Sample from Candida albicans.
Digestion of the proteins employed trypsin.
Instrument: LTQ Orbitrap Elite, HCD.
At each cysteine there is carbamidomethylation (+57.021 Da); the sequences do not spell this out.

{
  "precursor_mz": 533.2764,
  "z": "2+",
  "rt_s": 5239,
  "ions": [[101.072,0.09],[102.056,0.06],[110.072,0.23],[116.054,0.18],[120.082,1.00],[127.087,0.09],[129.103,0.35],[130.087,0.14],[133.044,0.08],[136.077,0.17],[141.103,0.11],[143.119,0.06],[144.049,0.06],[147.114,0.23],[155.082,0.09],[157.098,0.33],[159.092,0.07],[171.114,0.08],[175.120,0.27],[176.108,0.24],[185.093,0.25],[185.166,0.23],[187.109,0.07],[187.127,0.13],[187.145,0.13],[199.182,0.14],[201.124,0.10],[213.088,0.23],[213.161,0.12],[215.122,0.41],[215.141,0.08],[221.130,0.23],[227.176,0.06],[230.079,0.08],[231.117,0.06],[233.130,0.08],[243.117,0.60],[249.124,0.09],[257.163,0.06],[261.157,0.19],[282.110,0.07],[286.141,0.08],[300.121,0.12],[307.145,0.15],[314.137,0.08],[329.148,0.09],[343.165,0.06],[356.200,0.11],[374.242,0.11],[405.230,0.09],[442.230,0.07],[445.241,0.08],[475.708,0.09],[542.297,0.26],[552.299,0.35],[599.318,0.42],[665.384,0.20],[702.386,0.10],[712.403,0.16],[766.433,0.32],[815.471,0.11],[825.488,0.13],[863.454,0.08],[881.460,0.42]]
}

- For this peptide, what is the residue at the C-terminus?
  R, arginine.

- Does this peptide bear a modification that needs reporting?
  No, none to report.

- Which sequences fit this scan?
  SPDTLFMVR
P(correct): 99%
Alternatives: none

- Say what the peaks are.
  imm. F (120.082) | a2 (157.098) | y1 (175.120) | b2 (185.093) | y2-NH3 (257.163) | b3-H2O (282.110) | b3 (300.121) | int. PDT (314.137) | y3 (405.230) | y4 (552.299) | y5 (665.384) | y6 (766.433) | y7-H2O (863.454) | y7 (881.460)

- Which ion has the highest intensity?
  m/z 120.082 is imm. F: the immonium ion of phenylalanine.